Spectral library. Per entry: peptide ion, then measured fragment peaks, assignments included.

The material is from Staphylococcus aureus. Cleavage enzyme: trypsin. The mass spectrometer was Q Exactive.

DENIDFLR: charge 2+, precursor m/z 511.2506
550.30=1000 (y4)
777.42=876 (y6)
217.08=653 (a2)
435.27=622 (y3)
663.38=401 (y5)
245.08=387 (b2)
175.12=318 (y1)
760.40=265 (y6-17)
359.12=198 (b3)
917.44=188
181.06=179
199.07=118
288.20=116 (y2)
200.14=99 (int NI-28)
122.08=96
488.28=74
916.45=74
648.29=72
120.08=67 (imm(F))
271.18=62 (y2-17)
136.08=60
673.37=55
617.32=50
173.13=49
372.19=47
560.28=46
577.26=45
343.16=44 (int NID)
263.10=42 (int DF)
226.08=41
391.16=38
172.06=38
601.25=37
341.11=37 (b3-18)
417.24=35
745.38=35
228.13=35 (int NI)
822.44=34
185.16=33
185.06=33
323.10=33
158.09=32 (y1-17)
391.19=30
743.37=30
427.18=30
788.40=29
213.16=29
235.11=29 (int DF-28)
506.22=28
294.14=28
129.10=27
771.36=27
622.29=25
688.36=24
842.38=24
157.06=23
532.29=23 (y4-18)
871.43=23
696.33=22
376.19=22 (int IDF)
444.21=21
459.22=20
147.11=20
331.12=19 (a3)
Certainty: 99%

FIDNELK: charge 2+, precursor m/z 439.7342
618.31=1000 (y5)
120.08=751 (imm(F))
233.16=603 (a2)
359.12=379 (int DNE)
731.39=338 (y6)
260.20=305 (y2)
173.13=281
557.36=268
590.32=240
539.35=225
503.28=202 (y4)
376.19=192
677.37=158
648.37=157
147.11=148 (y1)
230.08=147 (int DN)
253.19=140
129.10=134 (y1-18)
472.20=129 (int IDNE)
122.08=119
489.28=115
185.06=102
740.40=101
643.35=80
203.07=79
342.09=77
286.14=76
529.37=74
601.28=73 (y5-17)
130.09=72 (y1-17)
136.08=67
661.36=57
676.37=57
725.45=55
347.23=55
201.12=52
199.18=51
389.24=50 (y3)
261.16=47 (b2)
244.09=47 (int NE)
187.14=46
616.37=45
808.49=44
548.33=41
233.18=37
447.80=35
242.19=35 (y2-18)
296.18=34
357.18=33 (int NEL)
417.18=33
191.12=32
455.18=30
527.36=30
827.50=30
427.18=29
452.32=29
557.30=28
212.07=28
652.33=27
433.59=27
215.14=27
407.15=26
658.35=26
776.44=26
Certainty: 99%

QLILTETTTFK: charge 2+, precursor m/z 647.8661
940.50=1000 (y8)
827.41=834 (y7)
1053.58=736 (y9)
1276.71=604
545.28=465
214.15=374 (a2)
726.36=300 (y6)
1100.54=298
597.32=256 (y5)
658.36=255
1001.46=251
196.14=250
729.40=236
242.15=211 (b2)
355.23=194 (b3)
1270.57=174
120.08=168 (imm(F))
860.45=165
337.22=165 (b3-18)
224.14=162 (b2-18)
294.18=162 (y2)
129.10=156 (y1-18)
187.14=150
842.48=148
136.08=139
573.30=138
902.40=137
228.13=136
856.44=122
310.21=118
211.14=114
157.13=111
199.18=110 (int LI-28)
395.23=107 (y3)
227.17=94 (int LI)
1083.58=93
881.51=90
175.12=89
1035.58=88 (y9-18)
672.37=86
496.28=84 (y4)
371.24=84
989.50=83
686.32=81
741.90=81
129.07=77
1016.46=77
1255.48=75
488.25=74
980.45=72
773.41=72
122.08=71
800.37=70
1017.56=69
231.10=69 (int TE)
521.25=67
657.32=67
566.26=65
663.30=64
403.68=64
667.28=62
169.13=62
214.12=62
183.15=60
Certainty: 99%

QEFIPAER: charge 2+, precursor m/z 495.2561
472.25=1000 (y4)
732.40=363 (y6)
971.49=332
585.33=135 (y5)
387.17=117 (b3-18)
240.10=116 (b2-18)
120.08=107 (imm(F))
175.12=106 (y1)
212.10=105
455.22=80 (y4-17)
861.44=58 (y7)
230.11=50 (a2)
233.16=46
405.18=41 (b3)
258.11=40 (b2)
500.25=39 (b4-18)
375.20=37 (y3)
953.48=33
195.08=24
360.15=21
412.22=19
304.16=18 (y2)
287.13=17 (y2-17)
298.14=17 (int PAE)
616.36=14
358.17=13 (y3-17)
167.08=13
169.10=12 (int PA)
454.24=12 (y4-18)
129.07=11
752.41=11
226.12=10
Certainty: 99%